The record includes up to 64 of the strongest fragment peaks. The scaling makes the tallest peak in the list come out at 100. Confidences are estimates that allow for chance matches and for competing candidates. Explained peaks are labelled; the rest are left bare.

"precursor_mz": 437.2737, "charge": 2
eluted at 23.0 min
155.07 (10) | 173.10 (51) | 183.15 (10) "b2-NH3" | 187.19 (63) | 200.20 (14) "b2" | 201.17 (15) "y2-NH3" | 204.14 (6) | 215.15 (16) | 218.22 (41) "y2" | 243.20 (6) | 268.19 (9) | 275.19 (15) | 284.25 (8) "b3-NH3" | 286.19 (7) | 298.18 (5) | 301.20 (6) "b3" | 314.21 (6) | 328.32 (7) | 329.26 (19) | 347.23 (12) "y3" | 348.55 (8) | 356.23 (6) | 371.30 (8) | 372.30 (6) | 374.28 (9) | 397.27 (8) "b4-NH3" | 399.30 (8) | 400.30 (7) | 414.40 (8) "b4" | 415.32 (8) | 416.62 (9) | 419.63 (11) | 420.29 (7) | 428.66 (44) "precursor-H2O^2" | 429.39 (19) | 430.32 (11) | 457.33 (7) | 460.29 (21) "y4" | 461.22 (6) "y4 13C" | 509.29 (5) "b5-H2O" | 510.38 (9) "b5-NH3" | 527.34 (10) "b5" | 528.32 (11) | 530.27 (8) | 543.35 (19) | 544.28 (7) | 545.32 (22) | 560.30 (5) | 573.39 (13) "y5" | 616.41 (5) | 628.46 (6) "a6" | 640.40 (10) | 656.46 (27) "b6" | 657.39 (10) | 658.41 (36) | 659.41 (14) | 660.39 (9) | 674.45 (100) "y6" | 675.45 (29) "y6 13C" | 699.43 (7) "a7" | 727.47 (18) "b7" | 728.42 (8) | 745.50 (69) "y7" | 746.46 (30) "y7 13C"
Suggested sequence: KATIIEAK
Certainty: firm
Elemental formula: C39H72N10O12
Theoretical neutral mass: 872.5331 Da
Error: -0.3 ppm
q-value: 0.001

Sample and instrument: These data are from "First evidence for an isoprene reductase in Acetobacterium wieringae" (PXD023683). Experimental condition: organism: enrichment culture (Acetobacterium wieringae and Comamonas sp.); material: cells; medium: H2/bicarbonate minimal medium; treatment: no isoprene; time: 10 days. Protease for the digest: trypsin. The fragmentation method was HCD, and the measurements were made on Orbitrap Fusion Lumos. Fragment tolerance: 0.5 m/z.